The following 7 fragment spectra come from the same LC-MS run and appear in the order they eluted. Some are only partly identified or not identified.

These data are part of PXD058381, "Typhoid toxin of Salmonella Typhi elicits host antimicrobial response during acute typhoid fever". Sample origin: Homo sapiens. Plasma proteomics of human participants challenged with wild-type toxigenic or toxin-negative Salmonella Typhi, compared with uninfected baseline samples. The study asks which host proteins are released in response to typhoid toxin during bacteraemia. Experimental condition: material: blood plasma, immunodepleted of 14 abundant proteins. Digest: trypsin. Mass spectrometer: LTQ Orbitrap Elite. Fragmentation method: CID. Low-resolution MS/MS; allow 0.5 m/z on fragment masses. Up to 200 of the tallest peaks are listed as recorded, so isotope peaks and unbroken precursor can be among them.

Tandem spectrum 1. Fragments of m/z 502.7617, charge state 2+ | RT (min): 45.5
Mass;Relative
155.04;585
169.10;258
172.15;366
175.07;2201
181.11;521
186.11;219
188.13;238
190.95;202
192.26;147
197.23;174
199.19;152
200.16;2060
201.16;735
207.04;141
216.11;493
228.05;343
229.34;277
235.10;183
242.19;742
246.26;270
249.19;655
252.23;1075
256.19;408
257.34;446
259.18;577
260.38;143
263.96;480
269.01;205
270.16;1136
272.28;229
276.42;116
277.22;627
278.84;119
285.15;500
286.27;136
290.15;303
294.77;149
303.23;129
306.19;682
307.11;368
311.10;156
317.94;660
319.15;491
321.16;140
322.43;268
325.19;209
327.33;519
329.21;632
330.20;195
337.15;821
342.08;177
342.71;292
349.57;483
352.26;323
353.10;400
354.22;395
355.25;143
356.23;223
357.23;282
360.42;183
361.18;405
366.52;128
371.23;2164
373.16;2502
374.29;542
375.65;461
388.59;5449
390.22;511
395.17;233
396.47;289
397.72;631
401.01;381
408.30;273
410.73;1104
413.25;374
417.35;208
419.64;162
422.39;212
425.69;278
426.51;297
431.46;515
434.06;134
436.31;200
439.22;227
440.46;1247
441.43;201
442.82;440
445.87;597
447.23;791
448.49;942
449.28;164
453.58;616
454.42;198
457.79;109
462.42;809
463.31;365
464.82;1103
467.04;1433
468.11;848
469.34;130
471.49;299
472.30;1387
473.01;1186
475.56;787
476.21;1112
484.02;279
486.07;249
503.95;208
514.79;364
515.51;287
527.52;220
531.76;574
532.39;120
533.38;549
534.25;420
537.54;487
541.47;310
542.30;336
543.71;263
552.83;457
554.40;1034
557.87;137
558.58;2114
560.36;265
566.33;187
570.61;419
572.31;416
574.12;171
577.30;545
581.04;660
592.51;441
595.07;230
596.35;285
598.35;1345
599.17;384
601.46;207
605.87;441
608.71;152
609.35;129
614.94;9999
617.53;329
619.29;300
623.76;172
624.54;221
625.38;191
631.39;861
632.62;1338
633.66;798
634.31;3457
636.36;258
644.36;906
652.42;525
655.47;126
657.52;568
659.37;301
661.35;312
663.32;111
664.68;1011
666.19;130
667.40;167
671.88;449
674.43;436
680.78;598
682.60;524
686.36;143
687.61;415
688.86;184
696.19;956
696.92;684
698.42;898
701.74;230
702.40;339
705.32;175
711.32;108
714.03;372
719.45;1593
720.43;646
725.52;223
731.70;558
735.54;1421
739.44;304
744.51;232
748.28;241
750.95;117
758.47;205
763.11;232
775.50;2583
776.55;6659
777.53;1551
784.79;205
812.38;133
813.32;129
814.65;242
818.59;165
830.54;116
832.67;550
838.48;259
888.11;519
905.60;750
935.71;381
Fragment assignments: 175.07: y(1) | 634.31: y(5) | 270.16: b(2) | 371.23: b(3) | 631.39: b(5) | 702.40: b(6) | 252.23: b(2)-H2O | 242.19: a(2)
Peptide matches:
  [Formyl]-QLTPYAQR (very low)

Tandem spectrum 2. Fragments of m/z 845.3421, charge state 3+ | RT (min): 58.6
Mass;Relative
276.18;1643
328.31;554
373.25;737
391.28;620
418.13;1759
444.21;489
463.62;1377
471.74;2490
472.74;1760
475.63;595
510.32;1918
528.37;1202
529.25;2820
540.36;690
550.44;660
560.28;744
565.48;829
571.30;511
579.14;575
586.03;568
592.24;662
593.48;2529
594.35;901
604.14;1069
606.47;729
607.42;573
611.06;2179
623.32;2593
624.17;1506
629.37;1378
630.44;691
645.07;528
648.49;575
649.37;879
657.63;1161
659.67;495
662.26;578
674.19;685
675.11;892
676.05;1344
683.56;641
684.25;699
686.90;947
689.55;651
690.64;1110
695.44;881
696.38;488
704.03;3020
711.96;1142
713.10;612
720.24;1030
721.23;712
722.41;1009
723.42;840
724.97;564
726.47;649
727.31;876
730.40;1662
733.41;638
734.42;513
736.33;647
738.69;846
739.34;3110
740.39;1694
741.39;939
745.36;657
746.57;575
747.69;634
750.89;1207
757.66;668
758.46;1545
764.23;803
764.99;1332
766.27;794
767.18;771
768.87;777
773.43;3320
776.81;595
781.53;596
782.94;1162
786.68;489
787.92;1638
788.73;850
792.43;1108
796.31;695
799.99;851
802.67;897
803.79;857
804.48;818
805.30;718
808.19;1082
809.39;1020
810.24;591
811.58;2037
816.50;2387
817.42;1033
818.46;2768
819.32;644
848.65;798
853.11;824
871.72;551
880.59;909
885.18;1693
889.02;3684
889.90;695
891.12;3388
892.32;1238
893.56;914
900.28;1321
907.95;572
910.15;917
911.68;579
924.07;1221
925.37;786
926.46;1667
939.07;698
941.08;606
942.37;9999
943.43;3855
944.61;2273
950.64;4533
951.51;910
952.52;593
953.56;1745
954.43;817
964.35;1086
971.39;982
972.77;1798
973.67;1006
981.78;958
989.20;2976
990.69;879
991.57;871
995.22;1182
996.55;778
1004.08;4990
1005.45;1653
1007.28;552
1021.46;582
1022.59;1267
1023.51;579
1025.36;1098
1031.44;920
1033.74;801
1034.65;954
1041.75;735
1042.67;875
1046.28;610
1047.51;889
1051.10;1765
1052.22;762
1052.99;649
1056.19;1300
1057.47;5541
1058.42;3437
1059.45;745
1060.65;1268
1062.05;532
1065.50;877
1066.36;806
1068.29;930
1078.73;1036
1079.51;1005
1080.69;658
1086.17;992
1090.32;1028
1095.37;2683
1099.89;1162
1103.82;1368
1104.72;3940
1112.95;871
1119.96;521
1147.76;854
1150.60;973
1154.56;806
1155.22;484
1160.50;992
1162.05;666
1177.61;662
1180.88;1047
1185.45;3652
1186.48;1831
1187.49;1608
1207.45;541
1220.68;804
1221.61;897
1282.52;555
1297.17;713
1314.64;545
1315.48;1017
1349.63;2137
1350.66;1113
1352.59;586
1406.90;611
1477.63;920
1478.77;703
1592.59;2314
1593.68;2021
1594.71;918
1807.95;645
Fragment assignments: 276.18: y(2) | 391.28: y(3) | 942.37: y(7) | 1057.47: y(8) | 1185.45: y(10) | 1314.64: y(11) | 773.43: y(13)++ | 889.02: y(15)++ | 953.56: y(16)++ | 1004.08: y(17)++ | 1060.65: y(18)++ | 328.31: b(3) | 528.37: b(5) | 629.37: b(6) | 758.46: b(7) | 1220.68: b(11) | 611.06: b(11)++ | 1349.63: b(12) | 704.03: b(13)++ | 1477.63: b(14) | 739.34: b(14)++ | 1592.59: b(15) | 373.25: y(3)-H2O | 925.37: y(7)-NH3 | 510.32: b(5)-H2O | 971.39: b(9)-H2O | 630.44: b(6) M+1 | 943.43: y(7) M+1 | 1058.42: y(8) M+1 | 1186.48: y(10) M+1 | 1350.66: b(12) M+1 | 1478.77: b(14) M+1 | 1593.68: b(15) M+1
Peptide matches:
  EVVSLTEAC[Carbamidomethyl]C[Carbamidomethyl]AEGADP[Oxidation]DC[Carbamidomethyl]YDTR (low)

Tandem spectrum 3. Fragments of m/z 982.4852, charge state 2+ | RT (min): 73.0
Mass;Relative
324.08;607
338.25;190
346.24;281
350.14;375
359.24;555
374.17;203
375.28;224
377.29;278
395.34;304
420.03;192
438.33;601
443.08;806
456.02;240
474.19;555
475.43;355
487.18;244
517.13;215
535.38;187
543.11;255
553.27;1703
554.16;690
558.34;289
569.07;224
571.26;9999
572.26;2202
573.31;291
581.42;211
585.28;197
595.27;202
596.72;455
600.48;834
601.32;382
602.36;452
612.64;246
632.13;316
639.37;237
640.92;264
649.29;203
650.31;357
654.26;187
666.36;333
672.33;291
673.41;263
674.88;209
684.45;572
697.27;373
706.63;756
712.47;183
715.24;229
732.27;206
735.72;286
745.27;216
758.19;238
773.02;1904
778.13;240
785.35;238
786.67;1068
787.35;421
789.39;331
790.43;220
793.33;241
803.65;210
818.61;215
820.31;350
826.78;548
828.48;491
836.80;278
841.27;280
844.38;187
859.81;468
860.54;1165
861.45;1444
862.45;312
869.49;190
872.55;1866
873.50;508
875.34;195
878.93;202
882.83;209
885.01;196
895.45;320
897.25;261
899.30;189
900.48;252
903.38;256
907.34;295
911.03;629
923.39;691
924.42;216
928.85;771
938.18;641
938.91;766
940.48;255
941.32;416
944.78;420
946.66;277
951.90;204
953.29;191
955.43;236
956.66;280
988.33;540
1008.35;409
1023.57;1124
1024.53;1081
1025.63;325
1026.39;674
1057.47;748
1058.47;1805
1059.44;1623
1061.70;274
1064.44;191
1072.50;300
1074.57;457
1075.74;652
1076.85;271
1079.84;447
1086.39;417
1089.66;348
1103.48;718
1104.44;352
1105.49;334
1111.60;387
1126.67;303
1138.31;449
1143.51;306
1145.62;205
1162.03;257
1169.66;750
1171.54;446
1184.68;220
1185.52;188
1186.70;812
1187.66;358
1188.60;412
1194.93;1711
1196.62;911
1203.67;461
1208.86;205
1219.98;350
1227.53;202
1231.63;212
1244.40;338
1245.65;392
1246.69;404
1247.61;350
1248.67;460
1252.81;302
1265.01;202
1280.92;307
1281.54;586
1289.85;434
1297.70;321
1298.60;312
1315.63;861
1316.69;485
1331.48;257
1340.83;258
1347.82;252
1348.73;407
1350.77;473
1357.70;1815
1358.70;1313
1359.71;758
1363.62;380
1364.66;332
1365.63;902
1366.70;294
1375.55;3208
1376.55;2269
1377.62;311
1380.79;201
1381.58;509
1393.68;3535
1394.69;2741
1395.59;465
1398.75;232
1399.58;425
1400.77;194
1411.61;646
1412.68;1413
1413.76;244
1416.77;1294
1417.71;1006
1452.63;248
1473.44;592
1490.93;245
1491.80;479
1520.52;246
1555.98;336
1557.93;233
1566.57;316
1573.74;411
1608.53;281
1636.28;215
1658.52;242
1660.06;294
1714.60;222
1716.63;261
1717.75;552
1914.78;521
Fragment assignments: 377.29: y(3) | 474.19: y(4) | 571.26: y(5) | 684.45: y(6) | 785.35: y(7) | 872.55: y(8) | 1058.47: y(9) | 1186.70: y(10) | 1315.63: y(11) | 1416.77: y(12) | 773.02: y(13)++ | 649.29: b(5) | 1393.68: b(11) | 553.27: y(5)-H2O | 1074.57: b(8)-H2O | 1375.55: b(11)-H2O | 1365.63: a(11) | 554.16: y(5)-H2O M+1 | 572.26: y(5) M+1 | 873.50: y(8) M+1 | 1187.66: y(10) M+1 | 1316.69: y(11) M+1 | 1376.55: b(11)-H2O M+1 | 1394.69: b(11) M+1 | 1417.71: y(12) M+1
Peptide matches:
  [Formyl]-YLDKTEQWSTLPPETK (high)
Mods: formylation on the N-terminus | Error: -0.8 ppm | Matched intensity: 36%

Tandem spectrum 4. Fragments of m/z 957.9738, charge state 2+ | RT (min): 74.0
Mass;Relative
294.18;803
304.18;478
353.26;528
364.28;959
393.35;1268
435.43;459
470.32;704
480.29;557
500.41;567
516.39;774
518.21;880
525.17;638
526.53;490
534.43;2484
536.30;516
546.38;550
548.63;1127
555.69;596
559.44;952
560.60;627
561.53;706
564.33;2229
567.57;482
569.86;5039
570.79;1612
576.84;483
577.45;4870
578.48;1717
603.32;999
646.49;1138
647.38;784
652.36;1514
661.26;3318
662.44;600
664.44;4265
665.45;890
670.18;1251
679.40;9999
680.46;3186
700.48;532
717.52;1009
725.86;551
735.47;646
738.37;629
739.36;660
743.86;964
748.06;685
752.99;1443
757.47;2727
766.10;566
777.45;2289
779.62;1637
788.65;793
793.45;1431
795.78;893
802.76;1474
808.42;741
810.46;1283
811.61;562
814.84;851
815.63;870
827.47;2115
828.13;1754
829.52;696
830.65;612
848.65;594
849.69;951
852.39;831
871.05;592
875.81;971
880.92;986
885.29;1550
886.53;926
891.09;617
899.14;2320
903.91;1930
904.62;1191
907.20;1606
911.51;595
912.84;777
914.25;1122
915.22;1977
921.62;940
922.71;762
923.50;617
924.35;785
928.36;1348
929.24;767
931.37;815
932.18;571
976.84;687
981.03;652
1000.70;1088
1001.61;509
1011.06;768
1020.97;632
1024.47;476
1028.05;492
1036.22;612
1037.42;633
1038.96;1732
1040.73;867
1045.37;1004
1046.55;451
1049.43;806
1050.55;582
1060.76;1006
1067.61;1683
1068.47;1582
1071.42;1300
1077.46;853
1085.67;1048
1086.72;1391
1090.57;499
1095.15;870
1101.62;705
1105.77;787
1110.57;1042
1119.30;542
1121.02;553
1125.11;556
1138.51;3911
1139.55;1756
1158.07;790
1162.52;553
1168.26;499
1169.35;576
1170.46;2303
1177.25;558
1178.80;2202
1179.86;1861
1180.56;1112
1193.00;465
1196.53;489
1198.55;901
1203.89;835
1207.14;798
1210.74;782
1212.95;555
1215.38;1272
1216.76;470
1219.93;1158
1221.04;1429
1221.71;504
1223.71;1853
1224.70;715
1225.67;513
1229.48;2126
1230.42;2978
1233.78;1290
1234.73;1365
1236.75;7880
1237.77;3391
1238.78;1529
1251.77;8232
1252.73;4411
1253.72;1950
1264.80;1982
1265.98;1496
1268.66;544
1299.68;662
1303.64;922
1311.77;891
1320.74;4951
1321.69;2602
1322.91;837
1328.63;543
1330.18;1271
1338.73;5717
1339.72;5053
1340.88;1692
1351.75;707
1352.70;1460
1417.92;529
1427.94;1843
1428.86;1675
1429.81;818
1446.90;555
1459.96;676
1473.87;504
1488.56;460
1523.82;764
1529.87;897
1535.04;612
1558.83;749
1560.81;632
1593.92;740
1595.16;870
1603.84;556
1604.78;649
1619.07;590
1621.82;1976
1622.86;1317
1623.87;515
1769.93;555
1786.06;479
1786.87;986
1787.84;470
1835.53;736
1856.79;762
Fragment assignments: 393.35: y(3) | 480.29: y(4) | 577.45: y(5) | 664.44: y(6) | 777.45: y(7) | 848.65: y(8) | 1236.75: y(11) | 1351.75: y(12) | 435.43: b(3) | 564.33: b(4) | 679.40: b(5) | 810.46: b(6) | 1067.61: b(8) | 1138.51: b(9) | 569.86: b(9)++ | 1251.77: b(10) | 1338.73: b(11) | 1621.82: b(14) | 559.44: y(5)-H2O | 304.18: b(2)-H2O | 546.38: b(4)-H2O | 793.45: b(6)-NH3 | 1049.43: b(8)-H2O | 1234.73: b(10)-NH3 | 1320.74: b(11)-H2O | 1603.84: b(14)-H2O | 1604.78: b(14)-NH3 | 536.30: a(4) | 911.51: a(7) | 1110.57: a(9) | 1223.71: a(10) | 294.18: y(2) or a(2) | 578.48: y(5) M+1 | 665.45: y(6) M+1 | 680.46: b(5) M+1 | 811.61: b(6) M+1 | 1139.55: b(9) M+1 | 1237.77: y(11) M+1 | 1252.73: b(10) M+1 | 1339.72: b(11) M+1 | 1622.86: b(14) M+1
Peptide matches:
  [Formyl]-HRLEDMEQALSPSVFK (high)
Mods: formylation on the N-terminus | Error: +1.3 ppm | Matched intensity: 39% | Protein: Plasma protease C1 inhibitor (SERPING1, P05155) | Organism: Homo sapiens

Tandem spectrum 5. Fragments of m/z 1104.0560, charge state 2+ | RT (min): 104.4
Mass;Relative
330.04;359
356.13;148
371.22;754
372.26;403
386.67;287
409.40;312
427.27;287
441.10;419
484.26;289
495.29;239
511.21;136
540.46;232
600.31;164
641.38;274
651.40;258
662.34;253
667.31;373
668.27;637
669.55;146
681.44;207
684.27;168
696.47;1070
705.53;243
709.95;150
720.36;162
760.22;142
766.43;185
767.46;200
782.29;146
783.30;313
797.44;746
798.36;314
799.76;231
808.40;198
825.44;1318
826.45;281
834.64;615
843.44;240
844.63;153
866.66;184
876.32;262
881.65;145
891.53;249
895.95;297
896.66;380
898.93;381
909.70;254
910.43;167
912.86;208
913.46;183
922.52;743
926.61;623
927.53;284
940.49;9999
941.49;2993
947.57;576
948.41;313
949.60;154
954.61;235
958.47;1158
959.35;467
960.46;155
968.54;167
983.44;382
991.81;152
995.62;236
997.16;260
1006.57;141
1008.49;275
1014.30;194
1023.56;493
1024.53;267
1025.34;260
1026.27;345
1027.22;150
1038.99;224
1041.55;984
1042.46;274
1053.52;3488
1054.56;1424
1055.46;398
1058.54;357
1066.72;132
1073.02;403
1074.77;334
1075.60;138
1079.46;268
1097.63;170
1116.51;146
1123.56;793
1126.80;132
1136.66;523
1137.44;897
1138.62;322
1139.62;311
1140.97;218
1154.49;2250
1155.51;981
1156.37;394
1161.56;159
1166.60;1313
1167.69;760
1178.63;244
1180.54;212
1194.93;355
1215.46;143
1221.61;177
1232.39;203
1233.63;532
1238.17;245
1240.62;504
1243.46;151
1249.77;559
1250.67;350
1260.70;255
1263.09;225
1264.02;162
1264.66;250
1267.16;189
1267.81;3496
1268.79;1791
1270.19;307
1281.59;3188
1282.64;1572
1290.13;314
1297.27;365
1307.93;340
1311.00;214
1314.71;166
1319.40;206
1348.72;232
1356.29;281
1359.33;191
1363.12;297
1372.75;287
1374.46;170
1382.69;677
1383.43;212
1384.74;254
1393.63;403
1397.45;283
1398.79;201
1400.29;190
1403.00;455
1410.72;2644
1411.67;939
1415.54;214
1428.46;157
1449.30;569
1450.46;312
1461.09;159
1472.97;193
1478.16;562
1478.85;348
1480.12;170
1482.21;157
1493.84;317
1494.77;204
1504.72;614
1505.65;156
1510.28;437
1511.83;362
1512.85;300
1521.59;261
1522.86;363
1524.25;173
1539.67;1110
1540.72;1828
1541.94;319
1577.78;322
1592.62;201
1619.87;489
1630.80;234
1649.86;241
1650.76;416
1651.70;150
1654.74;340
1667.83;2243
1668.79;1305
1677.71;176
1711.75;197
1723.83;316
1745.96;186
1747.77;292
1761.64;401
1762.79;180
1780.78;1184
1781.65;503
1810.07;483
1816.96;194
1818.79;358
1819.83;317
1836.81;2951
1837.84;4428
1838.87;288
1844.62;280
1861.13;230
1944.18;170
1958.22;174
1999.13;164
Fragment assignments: 371.22: y(3) | 484.26: y(4) | 696.47: y(6) | 825.44: y(7) | 940.49: y(8) | 1053.52: y(9) | 1166.60: y(10) | 1281.59: y(11) | 1410.72: y(12) | 1539.67: y(13) | 1667.83: y(14) | 1780.78: y(15) | 427.27: b(4) | 540.46: b(5) | 668.27: b(6) | 797.44: b(7) | 926.61: b(8) | 1041.55: b(9) | 1154.49: b(10) | 1267.81: b(11) | 1382.69: b(12) | 1511.83: b(13) | 1723.83: b(15) | 1836.81: b(16) | 922.52: y(8)-H2O | 1264.66: y(11)-NH3 | 1393.63: y(12)-NH3 | 1649.86: y(14)-H2O | 1650.76: y(14)-NH3 | 409.40: b(4)-H2O | 651.40: b(6)-NH3 | 1023.56: b(9)-H2O | 1136.66: b(10)-H2O | 1137.44: b(10)-NH3 | 1249.77: b(11)-H2O | 1493.84: b(13)-H2O | 1818.79: b(16)-H2O | 798.36: b(7) M+1 | 826.45: y(7) M+1 | 927.53: b(8) M+1 | 941.49: y(8) M+1 | 1042.46: b(9) M+1 | 1054.56: y(9) M+1 | 1138.62: b(10)-NH3 M+1 | 1155.51: b(10) M+1 | 1167.69: y(10) M+1 | 1268.79: b(11) M+1 | 1282.64: y(11) M+1 | 1411.67: y(12) M+1 | 1512.85: b(13) M+1 | 1651.70: y(14)-NH3 M+1 | 1668.79: y(14) M+1 | 1781.65: y(15) M+1
Peptide matches:
  ALEILQEEDLIDEDD[Dehydrated]IPVR (low)
  ALEILQEEDLIDED[Dehydrated]DIPVR (low)
Positional isomers that this scan does not fully resolve.

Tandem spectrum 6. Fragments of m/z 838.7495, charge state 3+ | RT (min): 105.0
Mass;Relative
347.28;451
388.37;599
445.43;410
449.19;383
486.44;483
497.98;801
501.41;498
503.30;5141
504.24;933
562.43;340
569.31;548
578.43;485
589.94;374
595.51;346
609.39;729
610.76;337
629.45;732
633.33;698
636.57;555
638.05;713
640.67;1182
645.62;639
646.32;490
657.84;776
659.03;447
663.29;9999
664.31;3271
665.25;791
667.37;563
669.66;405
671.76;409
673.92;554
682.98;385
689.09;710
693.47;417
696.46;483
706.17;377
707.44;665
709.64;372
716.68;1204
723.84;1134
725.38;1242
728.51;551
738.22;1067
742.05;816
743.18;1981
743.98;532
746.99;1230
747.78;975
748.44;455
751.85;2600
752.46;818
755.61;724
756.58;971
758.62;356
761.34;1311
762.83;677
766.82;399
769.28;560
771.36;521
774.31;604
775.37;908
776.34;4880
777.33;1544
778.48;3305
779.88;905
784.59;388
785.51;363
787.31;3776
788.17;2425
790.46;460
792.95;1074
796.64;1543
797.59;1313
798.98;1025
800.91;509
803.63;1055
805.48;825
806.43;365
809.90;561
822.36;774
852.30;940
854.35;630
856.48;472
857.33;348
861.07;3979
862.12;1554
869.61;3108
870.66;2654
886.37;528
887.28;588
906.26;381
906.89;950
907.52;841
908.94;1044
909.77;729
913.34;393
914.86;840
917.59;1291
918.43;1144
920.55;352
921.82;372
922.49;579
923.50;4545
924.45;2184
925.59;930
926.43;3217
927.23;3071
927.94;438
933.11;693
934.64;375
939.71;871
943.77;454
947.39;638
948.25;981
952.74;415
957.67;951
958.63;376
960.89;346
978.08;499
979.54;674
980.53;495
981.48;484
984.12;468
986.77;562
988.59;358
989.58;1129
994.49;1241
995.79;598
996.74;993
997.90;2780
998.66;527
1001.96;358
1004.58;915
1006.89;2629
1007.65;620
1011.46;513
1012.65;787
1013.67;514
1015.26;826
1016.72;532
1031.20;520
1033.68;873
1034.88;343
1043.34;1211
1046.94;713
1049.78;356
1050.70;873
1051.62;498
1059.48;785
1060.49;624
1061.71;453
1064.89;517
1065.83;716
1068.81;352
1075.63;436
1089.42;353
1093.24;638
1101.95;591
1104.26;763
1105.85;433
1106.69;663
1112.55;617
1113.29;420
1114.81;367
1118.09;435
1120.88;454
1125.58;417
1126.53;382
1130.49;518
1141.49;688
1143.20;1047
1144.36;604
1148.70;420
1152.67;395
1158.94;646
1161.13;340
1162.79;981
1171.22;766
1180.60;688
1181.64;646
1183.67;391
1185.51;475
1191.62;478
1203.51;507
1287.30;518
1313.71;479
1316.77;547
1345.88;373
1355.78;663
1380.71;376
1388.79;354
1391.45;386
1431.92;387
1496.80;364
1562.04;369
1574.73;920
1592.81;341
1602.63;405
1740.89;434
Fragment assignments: no ion series assigned
Peptide matches: no reliable match

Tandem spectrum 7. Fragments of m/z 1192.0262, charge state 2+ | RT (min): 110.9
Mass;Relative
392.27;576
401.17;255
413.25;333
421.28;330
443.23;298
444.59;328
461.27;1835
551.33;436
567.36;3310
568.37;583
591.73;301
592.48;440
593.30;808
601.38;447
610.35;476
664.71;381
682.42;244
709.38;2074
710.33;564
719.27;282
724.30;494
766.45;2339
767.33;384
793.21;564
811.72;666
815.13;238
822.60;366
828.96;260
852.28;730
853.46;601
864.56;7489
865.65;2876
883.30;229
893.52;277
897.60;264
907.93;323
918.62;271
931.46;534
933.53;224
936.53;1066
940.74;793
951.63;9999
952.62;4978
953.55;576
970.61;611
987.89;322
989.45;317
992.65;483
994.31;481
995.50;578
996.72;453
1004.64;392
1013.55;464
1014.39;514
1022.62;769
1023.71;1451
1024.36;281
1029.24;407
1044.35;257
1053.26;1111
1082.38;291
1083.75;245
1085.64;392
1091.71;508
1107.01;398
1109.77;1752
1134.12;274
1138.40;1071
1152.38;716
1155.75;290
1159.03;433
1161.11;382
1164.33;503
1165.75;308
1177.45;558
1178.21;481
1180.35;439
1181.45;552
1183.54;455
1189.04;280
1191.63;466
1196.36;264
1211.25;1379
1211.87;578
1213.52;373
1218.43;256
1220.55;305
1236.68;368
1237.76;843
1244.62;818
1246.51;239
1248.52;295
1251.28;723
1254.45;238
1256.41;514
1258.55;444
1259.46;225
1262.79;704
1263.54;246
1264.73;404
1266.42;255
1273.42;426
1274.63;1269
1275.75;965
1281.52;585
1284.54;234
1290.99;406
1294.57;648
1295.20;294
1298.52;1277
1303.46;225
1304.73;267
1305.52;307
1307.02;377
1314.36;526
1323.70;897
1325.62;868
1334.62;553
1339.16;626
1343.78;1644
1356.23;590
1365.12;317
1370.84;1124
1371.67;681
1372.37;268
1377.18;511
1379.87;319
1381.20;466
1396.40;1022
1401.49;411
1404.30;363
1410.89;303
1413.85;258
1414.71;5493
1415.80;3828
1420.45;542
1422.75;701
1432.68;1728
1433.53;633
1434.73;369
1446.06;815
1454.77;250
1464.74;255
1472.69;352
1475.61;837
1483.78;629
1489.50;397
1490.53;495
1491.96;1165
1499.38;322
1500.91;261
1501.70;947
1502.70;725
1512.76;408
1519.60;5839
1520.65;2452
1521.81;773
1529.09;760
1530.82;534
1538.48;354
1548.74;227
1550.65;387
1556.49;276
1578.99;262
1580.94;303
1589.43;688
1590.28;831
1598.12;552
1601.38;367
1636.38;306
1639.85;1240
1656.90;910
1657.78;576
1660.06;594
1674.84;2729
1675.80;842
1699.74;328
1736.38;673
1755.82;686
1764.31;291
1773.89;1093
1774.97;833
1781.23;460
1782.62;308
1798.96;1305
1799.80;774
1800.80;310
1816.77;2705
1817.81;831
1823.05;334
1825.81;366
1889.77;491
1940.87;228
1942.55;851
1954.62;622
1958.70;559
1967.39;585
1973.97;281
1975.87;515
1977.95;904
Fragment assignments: 567.36: y(4) | 864.56: y(7) | 951.63: y(8) | 1022.62: y(9) | 1109.77: y(10) | 1370.84: y(12) | 1530.82: y(13) | 1674.84: y(15) | 1773.89: y(16) | 1053.26: y(19)++ | 392.27: b(3) | 610.35: b(5) | 709.38: b(6) | 766.45: b(7) | 1013.55: b(9) | 1274.63: b(11) | 1432.68: b(13) | 1519.60: b(14) | 1816.77: b(17) | 1004.64: y(9)-H2O | 1512.76: y(13)-H2O | 1656.90: y(15)-H2O | 1973.97: y(18)-H2O | 461.27: b(4)-H2O | 593.30: b(5)-NH3 | 995.50: b(9)-H2O | 1414.71: b(13)-H2O | 1501.70: b(14)-H2O | 1699.74: b(16)-H2O | 568.37: y(4) M+1 | 710.33: b(6) M+1 | 767.33: b(7) M+1 | 865.65: y(7) M+1 | 952.62: y(8) M+1 | 1275.75: b(11) M+1 | 1371.67: y(12) M+1 | 1415.80: b(13)-H2O M+1 | 1433.53: b(13) M+1 | 1502.70: b(14)-H2O M+1 | 1520.65: b(14) M+1 | 1675.80: y(15) M+1 | 1774.97: y(16) M+1 | 1817.81: b(17) M+1
Peptide matches:
  [Formyl]-SYLSMVGSC[Carbamidomethyl]C[Carbamidomethyl]TSASPTVC[Carbamidomethyl]FLK (high)
Mods: formylation on the N-terminus, carbamidomethylation on C9, carbamidomethylation on C10 and carbamidomethylation on C18 | Error: +0.6 ppm | Matched intensity: 51% | Protein: Vitamin D-binding protein (GC, P02774) | Organism: Homo sapiens